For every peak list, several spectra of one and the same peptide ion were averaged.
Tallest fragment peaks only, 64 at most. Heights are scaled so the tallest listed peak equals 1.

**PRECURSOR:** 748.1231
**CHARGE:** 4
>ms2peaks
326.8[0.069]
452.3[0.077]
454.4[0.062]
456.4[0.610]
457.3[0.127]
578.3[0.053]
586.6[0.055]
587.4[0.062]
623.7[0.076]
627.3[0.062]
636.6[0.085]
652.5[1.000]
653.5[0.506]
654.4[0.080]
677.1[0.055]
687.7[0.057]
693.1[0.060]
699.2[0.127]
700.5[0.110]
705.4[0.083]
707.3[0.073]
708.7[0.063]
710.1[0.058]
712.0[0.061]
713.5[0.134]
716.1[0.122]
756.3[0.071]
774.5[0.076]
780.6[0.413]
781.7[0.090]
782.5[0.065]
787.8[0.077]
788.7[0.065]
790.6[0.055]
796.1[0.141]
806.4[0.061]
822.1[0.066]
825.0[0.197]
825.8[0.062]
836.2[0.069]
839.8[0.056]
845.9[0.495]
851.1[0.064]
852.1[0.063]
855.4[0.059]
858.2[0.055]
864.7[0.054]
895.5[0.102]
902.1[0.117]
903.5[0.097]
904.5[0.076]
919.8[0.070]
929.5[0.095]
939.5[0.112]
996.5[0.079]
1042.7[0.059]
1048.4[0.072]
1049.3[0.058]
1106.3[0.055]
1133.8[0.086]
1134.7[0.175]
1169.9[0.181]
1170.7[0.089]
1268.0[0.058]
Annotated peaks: y6^2+ at 326.8 | y4 at 456.4 | y4 iso1 at 457.3 | b11-98^2+ at 587.4 | b11^2+ at 636.6 | y6 at 652.5 | y6 iso1 at 653.5 | b18^3+ at 699.2 | y13^2+ at 700.5 | y7-18 at 705.4 | b13-18^2+ at 713.5 | y8 at 780.6 | y8 iso1 at 781.7 | b14^2+ at 796.1 | b15^2+ or b23^3+ at 845.9 | y9 at 895.5 | b7 at 903.5 | b26^3+ at 939.5 | b20^2+ at 1133.8 | b21^2+ at 1169.9
Peptide: HKS[+79.9663]EVEIPATVTAFVFEEDGAPVPALR 70%; else HKSEVEIPAT[+79.9663]VTAFVFEEDGAPVPALR 20%; else HKSEVEIPATVT[+79.9663]AFVFEEDGAPVPALR 5%

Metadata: Organism: Plasmodium falciparum. Which fragmentation method? CID. The fragment scans are low resolution (about ±0.5 m/z).